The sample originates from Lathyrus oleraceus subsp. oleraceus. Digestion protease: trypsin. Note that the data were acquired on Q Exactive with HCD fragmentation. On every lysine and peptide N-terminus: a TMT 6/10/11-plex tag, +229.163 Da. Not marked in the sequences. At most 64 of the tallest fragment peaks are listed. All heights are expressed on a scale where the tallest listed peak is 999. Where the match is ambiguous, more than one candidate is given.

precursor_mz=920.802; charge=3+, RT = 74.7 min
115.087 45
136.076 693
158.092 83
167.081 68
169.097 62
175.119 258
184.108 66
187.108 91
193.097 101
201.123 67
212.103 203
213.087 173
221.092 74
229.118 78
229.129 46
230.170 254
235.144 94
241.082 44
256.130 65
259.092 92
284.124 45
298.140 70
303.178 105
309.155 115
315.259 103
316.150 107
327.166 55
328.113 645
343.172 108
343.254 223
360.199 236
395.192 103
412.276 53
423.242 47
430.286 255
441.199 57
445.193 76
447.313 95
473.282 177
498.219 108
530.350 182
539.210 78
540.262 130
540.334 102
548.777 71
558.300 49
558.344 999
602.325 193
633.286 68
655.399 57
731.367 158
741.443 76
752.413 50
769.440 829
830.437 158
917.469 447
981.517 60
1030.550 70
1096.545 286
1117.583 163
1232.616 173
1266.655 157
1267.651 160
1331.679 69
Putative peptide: LSQPNPDDLGYVDSISVEEIGGAR
P(correct): 99%
Modifications: only the fixed ones
Chemical formula: C116[13C]4H191N30[15N]O43
Share of listed intensity explained: 91%
Residues the ladder does not order: P6-D7, L9-G10, G22-A23
Peaks accounted for: 136.076 [immonium Y] | 158.092 [y1-NH3] | 169.097 [int(SV-H2O)] | 175.119 [y1] | 184.108 [int(PN-CO)] | 187.108 [int(SV)] | 193.097 [int(GY-CO)] | 201.123 [int(SI)] | 212.103 [int(PN)] | 213.087 [int(PD)] | 221.092 [int(GY)] | 229.118 [int(DL)] | 229.129 [y2-NH3] | 230.170 [whole tag] | 241.082 [int(EE-H2O)] | 259.092 [int(EE)] | 298.140 [int(DSI-H2O)] | 303.178 [y3] | 309.155 [int(PNP)] | 315.259 [a1] | 316.150 [int(DSI)] | 328.113 [int(PDD)] | 343.172 [y4-NH3] | 343.254 [b1] | 360.199 [y4] | 412.276 [b2-H2O] | 430.286 [b2] | 441.199 [int(PDDL)] | 445.193 [int(SVEE)] | 473.282 [y5] | 498.219 [int(PDDLG)] | 530.350 [a3] | 539.210 [int(PNPDD)] | 540.334 [b3-H2O] | 558.344 [b3] | 602.325 [y6] | 655.399 [b4] | 731.367 [y7] | 741.443 [a5] | 752.413 [b5-NH3] | 769.440 [b5] | 830.437 [y8] | 917.469 [y9] | 981.517 [b7] | 1030.550 [y10] | 1096.545 [b8] | 1117.583 [y11] | 1232.616 [y12] | 1266.655 [b10] | 1267.651 [b10+i] | 1331.679 [y13]